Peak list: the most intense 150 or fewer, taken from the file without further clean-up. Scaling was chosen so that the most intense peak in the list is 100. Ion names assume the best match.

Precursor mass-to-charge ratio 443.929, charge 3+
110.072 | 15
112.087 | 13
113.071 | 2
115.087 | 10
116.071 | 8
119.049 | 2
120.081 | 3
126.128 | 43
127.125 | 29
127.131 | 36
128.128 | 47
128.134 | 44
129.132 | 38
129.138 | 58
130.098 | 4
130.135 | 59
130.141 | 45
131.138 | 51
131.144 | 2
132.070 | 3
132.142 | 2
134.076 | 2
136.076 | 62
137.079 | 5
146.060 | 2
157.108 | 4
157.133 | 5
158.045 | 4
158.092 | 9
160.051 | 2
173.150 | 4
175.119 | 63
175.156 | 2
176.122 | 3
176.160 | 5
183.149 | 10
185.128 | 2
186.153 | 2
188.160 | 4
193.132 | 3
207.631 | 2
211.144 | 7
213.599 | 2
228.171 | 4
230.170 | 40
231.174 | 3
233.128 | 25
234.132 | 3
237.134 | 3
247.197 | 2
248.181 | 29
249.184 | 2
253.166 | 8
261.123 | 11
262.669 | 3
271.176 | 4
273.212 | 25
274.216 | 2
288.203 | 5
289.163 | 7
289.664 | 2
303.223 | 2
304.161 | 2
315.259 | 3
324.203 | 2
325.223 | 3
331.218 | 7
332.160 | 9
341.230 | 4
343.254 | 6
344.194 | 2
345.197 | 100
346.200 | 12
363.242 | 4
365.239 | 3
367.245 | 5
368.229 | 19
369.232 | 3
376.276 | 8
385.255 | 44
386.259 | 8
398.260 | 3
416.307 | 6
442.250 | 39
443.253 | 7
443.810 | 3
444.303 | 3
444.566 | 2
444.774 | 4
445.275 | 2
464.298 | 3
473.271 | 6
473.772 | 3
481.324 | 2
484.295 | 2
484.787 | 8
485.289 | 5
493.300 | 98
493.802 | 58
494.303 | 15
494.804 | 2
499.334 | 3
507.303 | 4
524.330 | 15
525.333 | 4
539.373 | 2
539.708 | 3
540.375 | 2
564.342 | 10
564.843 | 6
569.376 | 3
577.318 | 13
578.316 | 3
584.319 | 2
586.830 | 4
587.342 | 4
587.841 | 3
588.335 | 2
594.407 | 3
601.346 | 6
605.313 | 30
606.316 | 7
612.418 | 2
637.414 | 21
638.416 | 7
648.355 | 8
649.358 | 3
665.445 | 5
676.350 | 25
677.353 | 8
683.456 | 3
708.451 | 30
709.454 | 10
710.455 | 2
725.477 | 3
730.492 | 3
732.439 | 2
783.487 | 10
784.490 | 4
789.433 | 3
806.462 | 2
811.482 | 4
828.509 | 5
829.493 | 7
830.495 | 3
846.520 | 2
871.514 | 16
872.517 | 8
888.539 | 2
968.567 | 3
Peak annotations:
m/z 175.119: y1
m/z 288.203: y2
m/z 385.255: y3
m/z 193.132: y3 2+
m/z 725.477: y6
m/z 363.242: y6 2+
m/z 888.539: y7
m/z 493.300: y8 2+
m/z 345.197: b1
m/z 442.250: b2
m/z 605.313: b3
m/z 676.350: b4
m/z 789.433: b5
m/z 473.271: b6 2+
m/z 157.108: y1-H2O
m/z 158.092: y1-NH3
m/z 271.176: y2-NH3
m/z 367.245: y3-H2O
m/z 368.229: y3-NH3
m/z 524.330: y4-NH3
m/z 262.669: y4-NH3 2+
m/z 637.414: y5-NH3
m/z 708.451: y6-NH3
m/z 871.514: y7-NH3
m/z 968.567: y8-NH3
m/z 484.787: y8-NH3 2+
m/z 577.318: a3
m/z 648.355: a4
m/z 157.133: int(AL-CO)
m/z 183.149: int(PL-CO)
m/z 185.128: int(AL)
m/z 211.144: int(PL)
m/z 233.128: int(PY-CO)
m/z 261.123: int(PY)
m/z 332.160: int(PYA)
m/z 341.230: int(ALR)
m/z 601.346: int(PYALR)
m/z 112.087: immonium R-NH3
m/z 136.076: immonium Y
m/z 230.170: intact tag
m/z 126.128: reporter ion
m/z 127.125: reporter ion
m/z 127.131: reporter ion
m/z 128.128: reporter ion
m/z 128.134: reporter ion
m/z 129.132: reporter ion
m/z 129.138: reporter ion
m/z 130.135: reporter ion
m/z 130.141: reporter ion
m/z 131.138: reporter ion
m/z 131.144: reporter ion
m/z 132.142: reporter ion isotope
m/z 137.079: immonium Y isotope
m/z 176.122: y1 isotope
m/z 231.174: intact tag isotope
m/z 234.132: int(PY-CO) isotope
m/z 346.200: b1 isotope
m/z 369.232: y3-NH3 isotope
m/z 386.259: y3 isotope
m/z 443.253: b2 isotope
m/z 473.772: b6 2+ isotope
m/z 485.289: y8-NH3 2+ isotope
m/z 493.802: y8 2+ isotope
m/z 494.303: y8 2+ 2nd isotope
m/z 494.804: y8 2+ 3rd isotope
m/z 525.333: y4-NH3 isotope
m/z 578.316: a3 isotope
m/z 606.316: b3 isotope
m/z 638.416: y5-NH3 isotope
m/z 649.358: a4 isotope
m/z 677.353: b4 isotope
m/z 709.454: y6-NH3 isotope
m/z 710.455: y6-NH3 2nd isotope
m/z 872.517: y7-NH3 isotope
Potential peptides: {"[+229.1629]-DPYALRPLR": "99%"}
Molecular formula: C58[13C]4H101N16[15N]O15
Calculated mass: 1328.7768 Da
Intensity explained: 81%
Bonds covered: 8 of 8
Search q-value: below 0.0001

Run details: Sample source (organism): Equus caballus. Sample conditions: strain: Warmblood; material: gluteus medius muscle; mixed groups: myofibrillar myopathy and control horses in one TMT10 set; extract: RIPA buffer protein extract, tryptic peptides. Cleaved with trypsin. Spectra from Q Exactive HF.